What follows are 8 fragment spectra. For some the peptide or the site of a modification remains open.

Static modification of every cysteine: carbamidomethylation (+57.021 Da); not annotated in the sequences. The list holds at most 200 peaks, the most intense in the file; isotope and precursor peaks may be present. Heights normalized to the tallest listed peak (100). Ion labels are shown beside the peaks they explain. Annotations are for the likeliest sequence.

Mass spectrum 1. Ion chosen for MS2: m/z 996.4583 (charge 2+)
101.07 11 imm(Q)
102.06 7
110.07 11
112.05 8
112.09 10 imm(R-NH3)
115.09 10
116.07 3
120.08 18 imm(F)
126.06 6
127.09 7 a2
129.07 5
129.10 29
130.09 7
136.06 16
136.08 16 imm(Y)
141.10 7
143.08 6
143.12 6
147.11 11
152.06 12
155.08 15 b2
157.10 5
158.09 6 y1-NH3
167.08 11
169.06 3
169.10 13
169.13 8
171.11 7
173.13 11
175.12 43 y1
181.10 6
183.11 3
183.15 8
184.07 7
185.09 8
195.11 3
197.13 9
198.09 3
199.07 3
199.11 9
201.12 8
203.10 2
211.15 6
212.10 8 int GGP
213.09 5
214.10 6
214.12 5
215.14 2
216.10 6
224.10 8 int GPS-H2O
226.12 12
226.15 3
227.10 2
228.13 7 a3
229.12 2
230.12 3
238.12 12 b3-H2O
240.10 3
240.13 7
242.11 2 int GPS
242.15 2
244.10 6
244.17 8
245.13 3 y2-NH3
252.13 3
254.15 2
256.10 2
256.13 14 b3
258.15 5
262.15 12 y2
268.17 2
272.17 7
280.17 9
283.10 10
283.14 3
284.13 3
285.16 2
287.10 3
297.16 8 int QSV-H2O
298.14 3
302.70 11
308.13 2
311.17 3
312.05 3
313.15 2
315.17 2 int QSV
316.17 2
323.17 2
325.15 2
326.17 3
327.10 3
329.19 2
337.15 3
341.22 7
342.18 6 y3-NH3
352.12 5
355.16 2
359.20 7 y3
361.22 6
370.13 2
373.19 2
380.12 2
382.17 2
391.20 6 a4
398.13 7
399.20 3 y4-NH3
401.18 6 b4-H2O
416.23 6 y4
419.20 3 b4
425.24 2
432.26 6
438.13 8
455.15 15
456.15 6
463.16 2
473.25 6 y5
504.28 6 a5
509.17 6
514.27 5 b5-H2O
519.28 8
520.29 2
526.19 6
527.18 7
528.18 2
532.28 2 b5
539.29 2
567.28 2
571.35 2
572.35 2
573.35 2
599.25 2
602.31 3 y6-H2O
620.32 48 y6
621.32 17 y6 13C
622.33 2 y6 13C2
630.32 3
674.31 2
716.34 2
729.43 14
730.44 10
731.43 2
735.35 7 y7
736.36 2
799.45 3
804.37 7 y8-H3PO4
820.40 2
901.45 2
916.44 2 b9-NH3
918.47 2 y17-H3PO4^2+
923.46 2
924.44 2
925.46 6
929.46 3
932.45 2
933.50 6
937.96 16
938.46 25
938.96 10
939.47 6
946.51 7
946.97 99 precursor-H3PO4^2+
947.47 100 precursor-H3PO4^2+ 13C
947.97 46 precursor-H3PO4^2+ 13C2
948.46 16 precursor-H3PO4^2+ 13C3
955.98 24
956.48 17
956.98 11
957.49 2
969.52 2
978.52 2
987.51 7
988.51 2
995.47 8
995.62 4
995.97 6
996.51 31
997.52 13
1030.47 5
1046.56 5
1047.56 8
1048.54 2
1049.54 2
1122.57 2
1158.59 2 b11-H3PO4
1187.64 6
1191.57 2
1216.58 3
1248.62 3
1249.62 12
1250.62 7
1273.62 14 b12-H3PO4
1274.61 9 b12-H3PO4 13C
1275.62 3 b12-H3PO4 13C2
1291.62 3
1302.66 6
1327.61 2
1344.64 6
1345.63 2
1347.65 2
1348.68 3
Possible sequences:
#1 GPTYIQSVSRS(+79.97)DFGGPSR picked at isotope +1	0.60
#2 GPTYIQSVS(+79.97)RSDFGGPSR picked at isotope +1	0.20
#3 GPTYIQS(+79.97)VSRSDFGGPSR picked at isotope +1	0.15
Same sequence; the site is what is uncertain.

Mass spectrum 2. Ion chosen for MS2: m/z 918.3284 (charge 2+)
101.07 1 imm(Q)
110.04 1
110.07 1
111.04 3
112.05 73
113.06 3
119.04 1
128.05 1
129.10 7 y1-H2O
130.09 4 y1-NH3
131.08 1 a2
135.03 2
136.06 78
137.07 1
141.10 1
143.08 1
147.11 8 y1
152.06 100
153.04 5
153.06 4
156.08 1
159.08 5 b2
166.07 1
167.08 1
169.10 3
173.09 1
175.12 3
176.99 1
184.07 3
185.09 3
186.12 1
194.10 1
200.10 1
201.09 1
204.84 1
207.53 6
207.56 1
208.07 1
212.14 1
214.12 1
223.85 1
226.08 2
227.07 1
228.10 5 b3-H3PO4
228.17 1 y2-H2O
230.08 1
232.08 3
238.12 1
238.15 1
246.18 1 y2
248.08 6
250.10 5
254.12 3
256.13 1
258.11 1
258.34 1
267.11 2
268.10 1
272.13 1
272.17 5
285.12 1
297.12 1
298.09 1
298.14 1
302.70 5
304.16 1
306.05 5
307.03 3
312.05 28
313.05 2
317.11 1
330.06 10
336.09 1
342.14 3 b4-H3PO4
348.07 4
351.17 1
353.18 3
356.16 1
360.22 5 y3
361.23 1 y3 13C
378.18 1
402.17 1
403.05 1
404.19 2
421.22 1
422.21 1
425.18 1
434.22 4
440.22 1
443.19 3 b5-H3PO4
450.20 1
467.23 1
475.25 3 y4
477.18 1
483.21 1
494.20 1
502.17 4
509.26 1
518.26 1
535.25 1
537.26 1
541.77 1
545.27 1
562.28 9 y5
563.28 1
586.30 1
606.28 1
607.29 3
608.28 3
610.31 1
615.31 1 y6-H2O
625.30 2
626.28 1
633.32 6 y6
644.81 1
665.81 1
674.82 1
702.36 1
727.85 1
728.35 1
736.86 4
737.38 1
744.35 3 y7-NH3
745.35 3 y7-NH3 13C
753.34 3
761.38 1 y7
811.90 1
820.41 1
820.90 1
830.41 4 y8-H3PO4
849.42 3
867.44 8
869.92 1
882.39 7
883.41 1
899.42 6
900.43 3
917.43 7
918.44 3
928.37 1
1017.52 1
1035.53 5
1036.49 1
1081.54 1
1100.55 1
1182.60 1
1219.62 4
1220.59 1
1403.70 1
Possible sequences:
#1 SAS(+79.97)NTS(+79.97)LSS(+79.97)QASDNVK	0.35
#2 SASNT(+79.97)S(+79.97)LSS(+79.97)QASDNVK	0.20
#3 SASNTS(+79.97)LS(+79.97)S(+79.97)QASDNVK	0.05
#4 SAS(+79.97)NTSLS(+79.97)S(+79.97)QASDNVK	0.05
Same sequence; the site is what is uncertain.

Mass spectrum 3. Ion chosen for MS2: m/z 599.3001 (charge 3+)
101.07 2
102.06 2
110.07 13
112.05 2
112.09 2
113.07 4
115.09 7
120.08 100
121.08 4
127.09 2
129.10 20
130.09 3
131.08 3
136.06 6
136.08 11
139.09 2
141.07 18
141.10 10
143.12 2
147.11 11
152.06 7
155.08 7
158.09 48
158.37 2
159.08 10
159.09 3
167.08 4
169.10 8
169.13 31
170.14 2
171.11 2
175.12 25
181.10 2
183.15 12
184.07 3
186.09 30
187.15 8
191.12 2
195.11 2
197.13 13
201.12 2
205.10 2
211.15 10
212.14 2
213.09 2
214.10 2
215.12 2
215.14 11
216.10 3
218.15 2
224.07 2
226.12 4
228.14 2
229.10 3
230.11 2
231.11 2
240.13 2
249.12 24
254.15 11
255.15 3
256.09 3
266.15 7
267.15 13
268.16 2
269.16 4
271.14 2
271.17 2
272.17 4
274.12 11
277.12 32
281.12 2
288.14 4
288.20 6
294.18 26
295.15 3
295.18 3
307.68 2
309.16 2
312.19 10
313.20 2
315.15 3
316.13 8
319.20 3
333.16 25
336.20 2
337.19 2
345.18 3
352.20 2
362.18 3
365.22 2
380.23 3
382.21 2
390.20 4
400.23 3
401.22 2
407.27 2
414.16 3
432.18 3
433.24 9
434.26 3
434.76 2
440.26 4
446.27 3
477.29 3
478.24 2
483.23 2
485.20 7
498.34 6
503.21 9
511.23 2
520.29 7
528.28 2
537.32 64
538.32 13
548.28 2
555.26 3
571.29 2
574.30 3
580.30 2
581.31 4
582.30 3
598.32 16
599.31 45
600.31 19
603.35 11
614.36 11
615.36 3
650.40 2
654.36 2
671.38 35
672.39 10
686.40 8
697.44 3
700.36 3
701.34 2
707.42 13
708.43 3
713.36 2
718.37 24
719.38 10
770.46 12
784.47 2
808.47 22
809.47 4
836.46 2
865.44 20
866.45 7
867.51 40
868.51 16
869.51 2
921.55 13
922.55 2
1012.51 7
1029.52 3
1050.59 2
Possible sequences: none found

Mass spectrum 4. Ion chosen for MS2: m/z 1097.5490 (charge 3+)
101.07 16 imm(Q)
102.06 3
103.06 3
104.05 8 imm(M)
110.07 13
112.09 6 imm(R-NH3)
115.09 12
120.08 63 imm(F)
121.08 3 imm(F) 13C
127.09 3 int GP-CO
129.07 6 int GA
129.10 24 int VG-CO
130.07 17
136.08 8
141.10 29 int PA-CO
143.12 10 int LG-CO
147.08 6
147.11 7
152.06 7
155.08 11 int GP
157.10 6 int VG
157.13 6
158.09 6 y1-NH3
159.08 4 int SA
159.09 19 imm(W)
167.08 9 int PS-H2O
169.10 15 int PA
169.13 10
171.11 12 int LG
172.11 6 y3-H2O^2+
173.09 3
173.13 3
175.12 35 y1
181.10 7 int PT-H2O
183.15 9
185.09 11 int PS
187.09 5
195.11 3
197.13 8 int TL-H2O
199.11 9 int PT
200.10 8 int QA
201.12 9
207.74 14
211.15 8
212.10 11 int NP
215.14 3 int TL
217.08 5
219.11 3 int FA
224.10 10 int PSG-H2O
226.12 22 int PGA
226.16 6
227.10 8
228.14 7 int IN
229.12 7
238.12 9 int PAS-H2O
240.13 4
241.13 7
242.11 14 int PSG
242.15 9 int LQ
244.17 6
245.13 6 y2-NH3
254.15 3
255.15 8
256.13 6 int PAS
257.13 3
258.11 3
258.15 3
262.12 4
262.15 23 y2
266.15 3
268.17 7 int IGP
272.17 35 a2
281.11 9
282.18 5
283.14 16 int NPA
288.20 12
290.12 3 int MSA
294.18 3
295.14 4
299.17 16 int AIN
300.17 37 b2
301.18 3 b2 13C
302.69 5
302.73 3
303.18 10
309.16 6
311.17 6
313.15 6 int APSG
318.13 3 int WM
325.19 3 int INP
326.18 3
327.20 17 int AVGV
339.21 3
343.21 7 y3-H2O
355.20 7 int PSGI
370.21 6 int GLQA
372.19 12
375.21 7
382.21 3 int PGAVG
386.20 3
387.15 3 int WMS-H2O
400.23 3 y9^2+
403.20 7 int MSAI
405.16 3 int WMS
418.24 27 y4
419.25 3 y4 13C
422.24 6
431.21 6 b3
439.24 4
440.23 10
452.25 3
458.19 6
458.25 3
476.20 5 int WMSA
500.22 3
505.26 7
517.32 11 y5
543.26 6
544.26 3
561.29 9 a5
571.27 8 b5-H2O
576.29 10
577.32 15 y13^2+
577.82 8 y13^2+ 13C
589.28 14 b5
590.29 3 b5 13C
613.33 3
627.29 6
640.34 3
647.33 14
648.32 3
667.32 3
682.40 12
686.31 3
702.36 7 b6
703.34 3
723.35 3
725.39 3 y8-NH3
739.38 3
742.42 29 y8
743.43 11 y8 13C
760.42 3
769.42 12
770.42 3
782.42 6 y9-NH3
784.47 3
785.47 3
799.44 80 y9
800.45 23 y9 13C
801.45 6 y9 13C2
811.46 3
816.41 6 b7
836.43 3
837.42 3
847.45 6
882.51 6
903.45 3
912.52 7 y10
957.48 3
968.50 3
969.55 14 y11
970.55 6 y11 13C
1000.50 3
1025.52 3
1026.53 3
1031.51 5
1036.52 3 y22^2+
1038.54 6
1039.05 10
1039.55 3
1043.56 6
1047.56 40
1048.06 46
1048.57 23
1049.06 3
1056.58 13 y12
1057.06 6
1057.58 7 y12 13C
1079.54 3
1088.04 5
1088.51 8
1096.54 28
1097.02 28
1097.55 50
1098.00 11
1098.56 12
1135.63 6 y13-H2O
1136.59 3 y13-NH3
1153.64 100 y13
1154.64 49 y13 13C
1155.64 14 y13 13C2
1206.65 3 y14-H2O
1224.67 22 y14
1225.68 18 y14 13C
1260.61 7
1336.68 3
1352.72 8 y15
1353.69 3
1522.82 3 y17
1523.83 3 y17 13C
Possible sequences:
#1 IWMSAINPASFAS(+79.97)PTLGLQAPSGIGPGAVGVSR picked at isotope +1	0.55
#2 IWMSAINPAS(+79.97)FASPTLGLQAPSGIGPGAVGVSR picked at isotope +1	0.15
#3 IWMSAINPASFASPT(+79.97)LGLQAPSGIGPGAVGVSR picked at isotope +1	0.10
#4 IWMSAIN(+0.98)PASFAS(+79.97)PTLGLQAPSGIGPGAVGVSR	0.10

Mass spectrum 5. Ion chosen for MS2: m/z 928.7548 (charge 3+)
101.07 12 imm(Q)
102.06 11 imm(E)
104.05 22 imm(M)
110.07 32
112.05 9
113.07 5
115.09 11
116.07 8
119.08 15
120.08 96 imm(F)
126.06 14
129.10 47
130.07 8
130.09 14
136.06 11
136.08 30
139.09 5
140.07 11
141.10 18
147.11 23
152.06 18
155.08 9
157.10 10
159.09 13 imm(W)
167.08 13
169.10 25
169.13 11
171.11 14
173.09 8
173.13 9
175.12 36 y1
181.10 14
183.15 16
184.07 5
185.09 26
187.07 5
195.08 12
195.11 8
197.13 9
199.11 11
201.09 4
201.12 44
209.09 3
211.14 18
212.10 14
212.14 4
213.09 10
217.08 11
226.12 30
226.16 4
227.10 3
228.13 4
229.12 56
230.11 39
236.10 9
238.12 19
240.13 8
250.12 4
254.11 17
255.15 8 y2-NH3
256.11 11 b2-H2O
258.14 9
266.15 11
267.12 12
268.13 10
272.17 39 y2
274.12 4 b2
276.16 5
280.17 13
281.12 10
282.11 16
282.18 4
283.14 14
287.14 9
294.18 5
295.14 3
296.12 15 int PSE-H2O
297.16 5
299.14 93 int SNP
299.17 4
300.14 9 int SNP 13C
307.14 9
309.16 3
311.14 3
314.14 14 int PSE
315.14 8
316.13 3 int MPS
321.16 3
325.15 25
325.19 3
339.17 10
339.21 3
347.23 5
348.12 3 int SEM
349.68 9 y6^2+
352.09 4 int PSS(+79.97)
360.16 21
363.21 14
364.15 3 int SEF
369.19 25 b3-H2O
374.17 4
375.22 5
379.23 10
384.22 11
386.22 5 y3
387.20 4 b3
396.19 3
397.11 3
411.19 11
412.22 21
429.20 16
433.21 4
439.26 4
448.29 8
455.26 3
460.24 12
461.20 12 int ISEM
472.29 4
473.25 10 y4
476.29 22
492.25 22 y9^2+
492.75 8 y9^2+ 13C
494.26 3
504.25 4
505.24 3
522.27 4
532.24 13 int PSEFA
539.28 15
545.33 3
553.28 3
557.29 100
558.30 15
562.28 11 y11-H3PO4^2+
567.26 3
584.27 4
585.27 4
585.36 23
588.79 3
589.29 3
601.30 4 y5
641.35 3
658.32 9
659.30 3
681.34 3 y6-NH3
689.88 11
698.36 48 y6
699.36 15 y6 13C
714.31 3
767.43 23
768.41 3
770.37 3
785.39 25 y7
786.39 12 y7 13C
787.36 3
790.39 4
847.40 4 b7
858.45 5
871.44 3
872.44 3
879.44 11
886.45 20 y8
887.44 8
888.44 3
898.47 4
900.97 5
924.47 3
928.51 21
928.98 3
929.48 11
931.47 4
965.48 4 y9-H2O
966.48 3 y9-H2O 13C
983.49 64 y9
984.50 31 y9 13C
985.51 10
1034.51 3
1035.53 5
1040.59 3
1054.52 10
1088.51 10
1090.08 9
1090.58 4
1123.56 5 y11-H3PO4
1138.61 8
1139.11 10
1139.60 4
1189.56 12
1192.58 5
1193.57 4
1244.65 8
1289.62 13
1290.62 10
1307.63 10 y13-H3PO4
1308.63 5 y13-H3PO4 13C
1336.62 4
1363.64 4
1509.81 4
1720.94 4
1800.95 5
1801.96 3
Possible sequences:
#1 WSLISEMPSEFAPSS(+79.97)APTSPQSNPR picked at isotope +1	0.40
#2 WS(+79.97)LISEMPSEFAPSSAPTSPQSNPR picked at isotope +1	0.20
#3 WSLISEMPSEFAPS(+79.97)SAPTSPQSNPR picked at isotope +1	0.15
#4 WSLIS(+79.97)EMPSEFAPSSAPTSPQSNPR picked at isotope +1	0.10
Same sequence; the site is what is uncertain.

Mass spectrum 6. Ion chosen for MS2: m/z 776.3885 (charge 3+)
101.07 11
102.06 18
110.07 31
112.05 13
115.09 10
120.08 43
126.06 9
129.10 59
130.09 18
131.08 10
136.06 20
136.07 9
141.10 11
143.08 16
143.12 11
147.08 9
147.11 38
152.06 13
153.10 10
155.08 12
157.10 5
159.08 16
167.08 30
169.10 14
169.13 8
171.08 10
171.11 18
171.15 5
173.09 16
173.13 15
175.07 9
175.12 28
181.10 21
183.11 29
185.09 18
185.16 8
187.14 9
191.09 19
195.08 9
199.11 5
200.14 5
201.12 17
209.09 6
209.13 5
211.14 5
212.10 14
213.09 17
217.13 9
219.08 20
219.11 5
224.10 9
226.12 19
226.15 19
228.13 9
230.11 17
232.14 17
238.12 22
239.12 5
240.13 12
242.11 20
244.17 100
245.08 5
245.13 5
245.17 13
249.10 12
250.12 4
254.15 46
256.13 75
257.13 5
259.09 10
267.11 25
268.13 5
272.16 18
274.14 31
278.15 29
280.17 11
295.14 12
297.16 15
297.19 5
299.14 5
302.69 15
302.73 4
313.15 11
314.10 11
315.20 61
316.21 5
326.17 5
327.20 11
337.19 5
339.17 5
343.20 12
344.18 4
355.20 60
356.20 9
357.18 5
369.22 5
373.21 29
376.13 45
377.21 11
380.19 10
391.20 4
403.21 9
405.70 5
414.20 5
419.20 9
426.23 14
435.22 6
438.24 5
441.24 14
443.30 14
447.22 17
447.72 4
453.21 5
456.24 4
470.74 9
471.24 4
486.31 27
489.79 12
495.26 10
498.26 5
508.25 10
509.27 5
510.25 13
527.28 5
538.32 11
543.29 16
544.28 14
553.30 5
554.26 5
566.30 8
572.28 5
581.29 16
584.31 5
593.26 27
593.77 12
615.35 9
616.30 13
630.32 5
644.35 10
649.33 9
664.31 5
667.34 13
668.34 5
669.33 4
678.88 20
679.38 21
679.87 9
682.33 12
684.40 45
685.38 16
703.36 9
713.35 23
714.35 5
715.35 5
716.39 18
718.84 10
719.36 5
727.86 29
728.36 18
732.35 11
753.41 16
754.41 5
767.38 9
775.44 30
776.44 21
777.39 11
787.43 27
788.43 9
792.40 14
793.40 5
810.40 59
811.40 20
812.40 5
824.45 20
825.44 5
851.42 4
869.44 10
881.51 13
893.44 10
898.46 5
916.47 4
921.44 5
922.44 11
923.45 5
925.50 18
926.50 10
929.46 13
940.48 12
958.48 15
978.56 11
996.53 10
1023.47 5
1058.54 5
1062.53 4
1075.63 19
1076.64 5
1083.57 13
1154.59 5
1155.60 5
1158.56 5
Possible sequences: unassigned

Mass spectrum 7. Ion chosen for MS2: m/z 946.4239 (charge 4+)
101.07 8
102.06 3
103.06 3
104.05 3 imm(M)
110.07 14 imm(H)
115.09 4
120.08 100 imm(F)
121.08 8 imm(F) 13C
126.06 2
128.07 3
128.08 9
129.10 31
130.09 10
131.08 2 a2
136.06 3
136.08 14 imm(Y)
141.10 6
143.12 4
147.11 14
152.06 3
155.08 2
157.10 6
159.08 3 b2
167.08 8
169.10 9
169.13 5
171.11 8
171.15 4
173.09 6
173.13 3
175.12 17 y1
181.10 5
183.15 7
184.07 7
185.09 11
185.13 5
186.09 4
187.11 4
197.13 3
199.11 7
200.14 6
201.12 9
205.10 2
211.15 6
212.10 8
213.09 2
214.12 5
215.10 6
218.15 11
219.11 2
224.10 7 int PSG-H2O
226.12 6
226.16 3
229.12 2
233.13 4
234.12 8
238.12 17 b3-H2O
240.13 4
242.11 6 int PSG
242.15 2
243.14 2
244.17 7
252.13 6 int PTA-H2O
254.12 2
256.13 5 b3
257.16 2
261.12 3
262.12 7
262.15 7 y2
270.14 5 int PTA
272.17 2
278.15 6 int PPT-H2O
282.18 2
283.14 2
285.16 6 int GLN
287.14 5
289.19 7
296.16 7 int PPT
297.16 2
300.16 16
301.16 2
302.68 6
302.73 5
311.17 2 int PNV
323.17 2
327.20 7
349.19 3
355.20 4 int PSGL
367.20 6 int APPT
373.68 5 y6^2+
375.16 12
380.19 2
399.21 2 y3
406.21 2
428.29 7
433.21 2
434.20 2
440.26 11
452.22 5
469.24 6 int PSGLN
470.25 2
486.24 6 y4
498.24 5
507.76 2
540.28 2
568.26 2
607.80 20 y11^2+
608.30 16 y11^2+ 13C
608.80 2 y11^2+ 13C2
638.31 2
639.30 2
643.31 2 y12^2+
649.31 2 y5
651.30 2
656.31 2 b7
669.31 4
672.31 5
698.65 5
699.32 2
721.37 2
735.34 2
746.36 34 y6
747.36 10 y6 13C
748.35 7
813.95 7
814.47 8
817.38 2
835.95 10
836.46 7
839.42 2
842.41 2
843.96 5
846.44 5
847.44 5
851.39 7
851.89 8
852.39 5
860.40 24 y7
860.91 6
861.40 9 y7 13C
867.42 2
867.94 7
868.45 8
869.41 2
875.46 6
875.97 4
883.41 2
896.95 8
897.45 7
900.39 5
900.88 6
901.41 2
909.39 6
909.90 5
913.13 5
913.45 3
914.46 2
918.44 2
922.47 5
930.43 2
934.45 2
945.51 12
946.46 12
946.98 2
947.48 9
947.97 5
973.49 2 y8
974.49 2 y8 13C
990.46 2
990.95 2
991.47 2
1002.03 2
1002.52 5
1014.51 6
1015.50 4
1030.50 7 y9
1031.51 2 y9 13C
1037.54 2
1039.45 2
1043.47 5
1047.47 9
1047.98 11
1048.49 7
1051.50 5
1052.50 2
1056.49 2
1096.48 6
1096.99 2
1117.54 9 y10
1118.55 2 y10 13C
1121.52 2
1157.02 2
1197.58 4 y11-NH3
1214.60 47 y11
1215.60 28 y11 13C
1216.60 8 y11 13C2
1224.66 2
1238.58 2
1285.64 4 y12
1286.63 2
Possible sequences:
#1 SAPPTAMSS(+79.97)PNVSPPHSYSPYNFAPSGLNPYSHSR picked at isotope +1	0.25
#2 SAPPTAMSSPNVS(+79.97)PPHSYSPYNFAPSGLNPYSHSR picked at isotope +1	0.20
#3 SAPPTAMSSPNVSPPHSYS(+79.97)PYNFAPSGLNPYSHSR picked at isotope +1	0.10
#4 SAPPTAMS(+79.97)SPNVSPPHSYSPYNFAPSGLNPYSHSR picked at isotope +1	0.10
Same sequence; the site is what is uncertain.

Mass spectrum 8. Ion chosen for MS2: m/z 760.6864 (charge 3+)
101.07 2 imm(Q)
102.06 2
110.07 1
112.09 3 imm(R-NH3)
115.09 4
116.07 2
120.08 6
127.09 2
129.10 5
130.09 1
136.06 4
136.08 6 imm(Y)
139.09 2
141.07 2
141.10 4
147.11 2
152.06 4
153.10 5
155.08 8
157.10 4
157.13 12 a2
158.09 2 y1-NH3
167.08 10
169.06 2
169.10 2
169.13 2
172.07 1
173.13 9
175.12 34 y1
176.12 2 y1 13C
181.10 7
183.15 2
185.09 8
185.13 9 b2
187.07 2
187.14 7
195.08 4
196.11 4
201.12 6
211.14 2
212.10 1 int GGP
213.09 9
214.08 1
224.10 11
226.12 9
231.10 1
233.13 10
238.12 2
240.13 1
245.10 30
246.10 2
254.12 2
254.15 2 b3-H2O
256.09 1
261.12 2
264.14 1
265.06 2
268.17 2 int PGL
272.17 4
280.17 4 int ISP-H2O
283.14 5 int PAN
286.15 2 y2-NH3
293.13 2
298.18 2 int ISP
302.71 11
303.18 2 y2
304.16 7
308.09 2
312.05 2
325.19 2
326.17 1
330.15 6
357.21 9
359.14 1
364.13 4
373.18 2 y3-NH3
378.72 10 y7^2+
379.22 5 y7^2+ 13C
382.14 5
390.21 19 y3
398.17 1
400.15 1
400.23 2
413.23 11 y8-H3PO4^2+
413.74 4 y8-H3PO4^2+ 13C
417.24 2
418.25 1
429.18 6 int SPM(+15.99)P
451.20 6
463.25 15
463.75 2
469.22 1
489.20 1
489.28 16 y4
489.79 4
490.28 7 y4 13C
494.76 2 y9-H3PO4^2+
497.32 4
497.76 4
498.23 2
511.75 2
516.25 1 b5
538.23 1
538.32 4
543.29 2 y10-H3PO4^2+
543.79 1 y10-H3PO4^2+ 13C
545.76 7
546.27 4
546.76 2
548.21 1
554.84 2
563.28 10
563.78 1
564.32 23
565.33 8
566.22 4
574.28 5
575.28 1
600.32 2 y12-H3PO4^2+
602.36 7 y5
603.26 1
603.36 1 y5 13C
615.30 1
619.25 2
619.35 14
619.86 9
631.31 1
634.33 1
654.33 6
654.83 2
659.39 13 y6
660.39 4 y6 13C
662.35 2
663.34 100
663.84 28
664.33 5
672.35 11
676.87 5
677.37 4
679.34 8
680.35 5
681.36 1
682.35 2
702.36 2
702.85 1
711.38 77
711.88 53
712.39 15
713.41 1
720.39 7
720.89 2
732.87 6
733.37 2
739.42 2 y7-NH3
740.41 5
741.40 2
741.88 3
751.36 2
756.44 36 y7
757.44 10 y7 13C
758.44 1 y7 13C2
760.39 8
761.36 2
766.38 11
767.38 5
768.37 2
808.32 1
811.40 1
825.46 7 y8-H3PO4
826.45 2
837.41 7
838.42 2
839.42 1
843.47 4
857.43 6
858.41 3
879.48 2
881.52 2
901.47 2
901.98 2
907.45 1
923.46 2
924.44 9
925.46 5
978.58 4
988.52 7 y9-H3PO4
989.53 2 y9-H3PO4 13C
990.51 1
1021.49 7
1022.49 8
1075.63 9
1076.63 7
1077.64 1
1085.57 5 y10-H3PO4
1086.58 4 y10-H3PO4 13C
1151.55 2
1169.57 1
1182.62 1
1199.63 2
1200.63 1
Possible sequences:
#1 AISPM(+15.99)PSPANGGPYS(+79.97)PGLVSQR picked at isotope +1	0.95
Theoretical neutral mass: 2278.0453 Da
Residues the ladder does not order: A1-I2, S3-M5, P6-S15

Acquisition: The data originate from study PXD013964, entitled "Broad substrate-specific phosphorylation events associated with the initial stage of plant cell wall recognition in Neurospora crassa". Organism: Neurospora crassa. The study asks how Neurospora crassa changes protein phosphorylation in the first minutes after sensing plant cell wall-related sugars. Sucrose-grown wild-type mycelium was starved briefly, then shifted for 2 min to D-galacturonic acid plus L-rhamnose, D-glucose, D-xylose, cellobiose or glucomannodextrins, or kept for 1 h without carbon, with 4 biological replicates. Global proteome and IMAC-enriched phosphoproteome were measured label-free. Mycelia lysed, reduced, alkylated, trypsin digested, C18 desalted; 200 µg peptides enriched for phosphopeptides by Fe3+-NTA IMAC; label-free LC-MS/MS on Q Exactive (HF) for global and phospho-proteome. Proteolytic enzyme: trypsin.